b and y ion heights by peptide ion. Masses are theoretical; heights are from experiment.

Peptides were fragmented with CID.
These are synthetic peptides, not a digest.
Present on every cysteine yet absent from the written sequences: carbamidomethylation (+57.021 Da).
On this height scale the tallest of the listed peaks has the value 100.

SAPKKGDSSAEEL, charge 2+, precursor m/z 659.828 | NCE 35
261.145 (1) y2
384.224 (1) b4
386.203 (2) b8²⁺
390.187 (1) y3
465.238 (1) b10²⁺
512.319 (4) b5
529.759 (9) b11²⁺
532.267 (3) y10²⁺
548.256 (2) y5
569.341 (6) b6
580.793 (100) y11²⁺
594.281 (39) b12²⁺
616.312 (7) y12²⁺
635.288 (6) y6
684.367 (6) b7
750.315 (4) y7
771.400 (4) b8
858.432 (3) b9
929.469 (8) b10
935.432 (5) y9
1058.511 (9) b11
1063.527 (2) y10
1160.579 (4) y11

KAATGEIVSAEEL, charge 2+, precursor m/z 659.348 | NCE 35
261.145 (7) y2
271.176 (2) b3
372.224 (7) b4
390.187 (5) y3
461.224 (4) y4
464.759 (1) b10²⁺
529.280 (17) b11²⁺
548.256 (31) y5
558.288 (12) b6
593.801 (100) b12²⁺
647.325 (13) y6
671.372 (18) b7
760.409 (6) y7
770.441 (71) b8
857.473 (15) b9
928.510 (26) b10
946.473 (2) y9
1047.520 (3) y10
1057.552 (41) b11
1186.595 (6) b12

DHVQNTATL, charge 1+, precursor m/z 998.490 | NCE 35
352.162 (22) b3
480.220 (33) b4
519.277 (1) y5
594.263 (34) b5
647.336 (19) y6
695.311 (50) b6
746.404 (9) y7
766.348 (99) b7
867.396 (100) b8
883.463 (21) y8

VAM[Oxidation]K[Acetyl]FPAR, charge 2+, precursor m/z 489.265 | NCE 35
171.113 (6) b2
175.119 (16) y1
244.631 (2) b4²⁺
246.156 (4) y2
318.148 (25) b3
330.695 (2) y5²⁺
343.209 (61) y3
366.691 (4) b6²⁺
402.210 (9) b7²⁺
404.213 (100) y6²⁺
439.731 (57) y7²⁺
635.322 (31) b5
660.383 (51) y5
732.375 (3) b6
803.412 (7) b7
807.418 (27) y6
878.455 (4) y7

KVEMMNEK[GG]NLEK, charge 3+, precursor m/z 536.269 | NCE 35
228.171 (3) b2
244.631 (5) b4²⁺
276.155 (7) y2
310.151 (2) b5²⁺
357.213 (8) b3
373.214 (9) y5²⁺
389.239 (9) y3
431.694 (2) b7²⁺
437.735 (8) y6²⁺
488.254 (15) b4
494.757 (10) y7²⁺
503.282 (31) y4
552.762 (27) b8²⁺
560.277 (5) y8²⁺
609.784 (4) b9²⁺
619.294 (18) b5
625.797 (59) y9²⁺
666.326 (7) b10²⁺
690.318 (100) y10²⁺
730.847 (33) b11²⁺
733.337 (9) b6
739.853 (21) y11²⁺
745.420 (18) y5
862.380 (7) b7
874.463 (5) y6
988.506 (3) y7
1104.518 (1) b8

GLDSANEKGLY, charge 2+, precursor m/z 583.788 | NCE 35
171.113 (3) b2
182.081 (28) y1
286.140 (7) b3
295.165 (5) y2
352.187 (3) y3
373.172 (5) b4
436.709 (5) b9²⁺
444.209 (8) b5
480.282 (13) y4
493.251 (33) b10²⁺
498.735 (12) y9²⁺
555.277 (2) y10²⁺
558.252 (2) b6
609.324 (6) y5
687.294 (4) b7
723.367 (25) y6
794.404 (11) y7
815.389 (8) b8
872.411 (12) b9
881.436 (16) y8
985.495 (100) b10
996.463 (15) y9

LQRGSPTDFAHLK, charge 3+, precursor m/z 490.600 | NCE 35
147.113 (7) y1
199.629 (14) b3²⁺
234.650 (7) y4²⁺
242.150 (10) b2
260.197 (14) y2
271.656 (7) b5²⁺
308.184 (41) y5²⁺
320.182 (14) b6²⁺
365.698 (28) y6²⁺
370.706 (31) b7²⁺
397.256 (24) y3
398.251 (17) b3
428.220 (62) b8²⁺
455.272 (10) b4
464.748 (66) y8²⁺
468.293 (62) y4
501.754 (10) b9²⁺
536.775 (7) y10²⁺
542.305 (79) b5
605.802 (66) b11²⁺
614.825 (21) y11²⁺
615.361 (83) y5
639.357 (7) b6
662.344 (48) b12²⁺
678.855 (14) y12²⁺
730.388 (100) y6
740.405 (14) b7
831.436 (21) y7
855.432 (24) b8
928.489 (7) y8

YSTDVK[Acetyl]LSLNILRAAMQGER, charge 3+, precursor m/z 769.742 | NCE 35
251.103 (3) b2
361.183 (5) y3
459.732 (6) y8²⁺
467.177 (4) b4
468.737 (3) b8²⁺
489.242 (5) y4
516.274 (6) y9²⁺
566.246 (8) b5
572.816 (6) y10²⁺
582.301 (3) b10²⁺
620.282 (21) y5
629.838 (17) y11²⁺
638.843 (2) b11²⁺
686.380 (20) y12²⁺
691.319 (9) y6
695.385 (2) b12²⁺
729.896 (52) y13²⁺
736.351 (8) b6
762.356 (5) y7
786.438 (32) y14²⁺
808.954 (7) b14²⁺
844.473 (18) b15²⁺
849.435 (4) b7
871.491 (100) y15²⁺
909.993 (4) b16²⁺
918.457 (2) y8
921.025 (28) y16²⁺
936.467 (3) b8
974.022 (4) b17²⁺
978.538 (30) y17²⁺
1002.533 (2) b18²⁺
1029.062 (51) y18²⁺
1031.542 (4) y9
1049.551 (2) b9
1067.054 (2) b19²⁺
1072.578 (16) y19²⁺
1163.594 (2) b10